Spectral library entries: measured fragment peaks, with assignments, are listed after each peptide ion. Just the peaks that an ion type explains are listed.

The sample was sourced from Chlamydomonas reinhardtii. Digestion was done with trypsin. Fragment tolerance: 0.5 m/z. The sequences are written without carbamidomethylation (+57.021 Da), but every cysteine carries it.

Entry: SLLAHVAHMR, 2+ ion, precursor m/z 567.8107
- 201.16	240 = b2
- 306.23	107 = y2
- 314.34	149 = b3
- 375.78	436 = y6^2+
- 411.28	513 = y7^2+
- 443.27	300 = y3
- 467.98	999 = y8^2+
- 494.37	190 = a5
- 514.33	752 = y4
- 515.25	149 = y4 13C
- 522.30	361 = b5
- 523.25	117 = b5 13C
- 613.34	658 = y5
- 614.30	192 = y5 13C
- 621.42	333 = b6
- 622.53	176 = b6 13C
- 692.52	245 = b7
- 693.39	110 = b7 13C
- 750.48	604 = y6
- 821.52	395 = y7
- 822.45	158 = y7 13C
- 934.53	180 = y8
Confidence in the match: 99%